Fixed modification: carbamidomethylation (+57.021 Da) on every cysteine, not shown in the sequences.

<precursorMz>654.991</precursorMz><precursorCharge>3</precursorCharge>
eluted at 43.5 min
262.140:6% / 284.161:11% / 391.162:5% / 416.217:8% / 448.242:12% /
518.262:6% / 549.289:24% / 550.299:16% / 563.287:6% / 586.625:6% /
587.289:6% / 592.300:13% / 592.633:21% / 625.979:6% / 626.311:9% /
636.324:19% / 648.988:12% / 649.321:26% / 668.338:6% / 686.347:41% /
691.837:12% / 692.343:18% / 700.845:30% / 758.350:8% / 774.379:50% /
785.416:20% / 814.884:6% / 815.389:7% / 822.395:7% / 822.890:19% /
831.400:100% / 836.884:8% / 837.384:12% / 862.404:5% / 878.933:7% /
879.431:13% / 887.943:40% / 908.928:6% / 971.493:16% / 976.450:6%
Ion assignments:
m/z 262.14: y2+
m/z 448.24: y4+
m/z 549.29: y5+
m/z 686.35: y6+
m/z 785.42: y7+
m/z 971.49: y8+
m/z 550.30: y9++
m/z 636.32: y11++
m/z 700.85: y12++
m/z 774.38: y13++
m/z 831.40: y14++
m/z 887.94: y15++
m/z 592.30: y15+++
m/z 625.98: y16+++
m/z 416.22: b4+
m/z 563.29: b5+
m/z 908.93: b16++
m/z 668.34: y6-H2O+
m/z 691.84: y12-H2O++
m/z 822.40: y14-H2O++
m/z 822.89: y14-NH3++
m/z 878.93: y15-H2O++
m/z 879.43: y15-NH3++
m/z 284.16: b3-H2O+
m/z 648.99: precursor-H2O+++
m/z 649.32: precursor-NH3+++
m/z 391.16: internal-NFE
m/z 592.63: y15+++ 13C
m/z 626.31: y16+++ 13C
m/z 692.34: y12-H2O++ 13C
Candidates:
  STINFEGN(+0.98)KWVHTSVDK (0.98)
Mods: deamidation on N8; Stretches of unproven order: G7-N8, S14-V15

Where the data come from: Sample origin: Adineta vaga. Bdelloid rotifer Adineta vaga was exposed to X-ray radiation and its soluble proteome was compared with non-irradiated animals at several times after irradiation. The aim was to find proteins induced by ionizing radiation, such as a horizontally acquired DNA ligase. Conditions of this sample: material: whole animal soluble protein extract. Digestion: trypsin. For these measurements the instrument was timsTOF Pro.